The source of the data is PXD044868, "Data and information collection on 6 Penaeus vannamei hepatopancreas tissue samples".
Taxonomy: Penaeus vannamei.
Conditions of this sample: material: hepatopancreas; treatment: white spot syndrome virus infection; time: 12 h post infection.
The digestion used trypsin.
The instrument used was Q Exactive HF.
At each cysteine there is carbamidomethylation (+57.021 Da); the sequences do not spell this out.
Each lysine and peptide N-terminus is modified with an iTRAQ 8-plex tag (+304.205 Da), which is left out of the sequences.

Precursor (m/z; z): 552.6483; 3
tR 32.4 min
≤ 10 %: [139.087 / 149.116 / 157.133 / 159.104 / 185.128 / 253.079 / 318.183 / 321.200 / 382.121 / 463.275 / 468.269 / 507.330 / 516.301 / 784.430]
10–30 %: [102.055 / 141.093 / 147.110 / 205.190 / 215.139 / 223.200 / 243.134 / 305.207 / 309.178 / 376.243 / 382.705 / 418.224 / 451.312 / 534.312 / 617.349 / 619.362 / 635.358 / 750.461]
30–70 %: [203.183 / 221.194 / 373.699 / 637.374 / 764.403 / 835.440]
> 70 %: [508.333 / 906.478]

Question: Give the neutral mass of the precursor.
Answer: That works out to 1654.923 Da: (m/z − 1.00728) × 3.

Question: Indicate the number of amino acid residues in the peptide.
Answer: Its length is 11 residues.

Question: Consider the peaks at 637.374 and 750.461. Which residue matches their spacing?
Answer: The gap is 113.087, which matches leucine or isoleucine (L/I), residue mass 113.084.

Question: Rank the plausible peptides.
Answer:
1) ASATEAALEGK (99%)

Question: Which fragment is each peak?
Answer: immonium E at 102.055, int AL-CO at 157.133, int AL at 185.128, whole tag at 305.207, b1 at 376.243, y1 at 451.312, b2 at 463.275, y2 at 508.333, b3-H2O at 516.301, b3 at 534.312, b4-H2O at 617.349, y3-H2O at 619.362, b4 at 635.358, y3 at 637.374, y4 at 750.461, b5 at 764.403, b6 at 835.440, b7 at 906.478

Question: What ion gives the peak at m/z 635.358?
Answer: The peak at m/z 635.358 is the ion b4, which here means the first 4 residues (ASAT), charge 1+.

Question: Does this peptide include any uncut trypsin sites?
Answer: The peptide contains none.

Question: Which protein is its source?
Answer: Putative xanthine dehydrogenase-like (C7M84_017828, A0A3R7LTW6), residues 1274 to 1284.

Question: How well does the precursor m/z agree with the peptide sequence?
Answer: Using the theoretical m/z of 552.6523, one obtains an error of -7.3 ppm.